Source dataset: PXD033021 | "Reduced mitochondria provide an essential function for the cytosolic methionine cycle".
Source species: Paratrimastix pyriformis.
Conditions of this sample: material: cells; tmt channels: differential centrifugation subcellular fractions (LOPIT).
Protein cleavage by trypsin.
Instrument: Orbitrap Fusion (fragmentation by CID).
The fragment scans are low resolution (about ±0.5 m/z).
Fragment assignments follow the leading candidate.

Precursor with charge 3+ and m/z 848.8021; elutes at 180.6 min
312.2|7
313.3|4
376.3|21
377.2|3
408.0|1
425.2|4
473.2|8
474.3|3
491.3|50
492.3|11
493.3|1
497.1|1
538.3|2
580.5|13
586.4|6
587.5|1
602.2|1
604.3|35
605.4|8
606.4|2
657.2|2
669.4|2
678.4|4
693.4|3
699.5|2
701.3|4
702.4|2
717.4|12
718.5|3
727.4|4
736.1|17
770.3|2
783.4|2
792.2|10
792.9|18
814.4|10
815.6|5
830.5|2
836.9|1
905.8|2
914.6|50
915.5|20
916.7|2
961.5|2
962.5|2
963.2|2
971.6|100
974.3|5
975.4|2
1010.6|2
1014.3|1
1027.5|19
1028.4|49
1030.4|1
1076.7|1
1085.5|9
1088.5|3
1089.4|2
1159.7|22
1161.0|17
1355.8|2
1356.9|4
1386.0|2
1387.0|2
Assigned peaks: y1 376.3 | y1 isotope 377.2 | y5++ 425.2 | y2-H2O 473.2 | y2 491.3 | y2 isotope 492.3 | b8++ 580.5 | y3-H2O 586.4 | y3-H2O isotope 587.5 | y3 604.3 | y3 isotope 605.4 | b10++ 678.4 | y10++ 693.4 | b4 701.3 | b4 isotope 702.4 | y4 717.4 | y4 isotope 718.5 | b11++ 736.1 | b12++ 792.2 | b5 814.4 | b5 isotope 815.6 | b14++ 914.6 | y6 961.5 | y6 isotope 962.5 | b6 974.3 | b6 isotope 975.4 | b17++ 1085.5 | b7 1088.5 | b7 isotope 1089.4 | b8 1159.7 | b10 1355.8
Peptide: [+229.1629]-EDQVLC[+57.0215]NAPVDLLMLLDK[+229.1629]
Posterior probability: 0.99
PTMs: a TMT 6/10/11-plex tag on the N-terminus, carbamidomethylation on C6 and a TMT 6/10/11-plex tag on K18 | Formula: C106[13C]8H192N24[15N]2O34S2 | Calculated monoisotopic mass: 2543.3745 Da | Mass error: +3.9 ppm | Matched intensity: 54% | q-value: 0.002 | Measured neutral mass: 2543.384 Da | Termini: one end was not made by the enzyme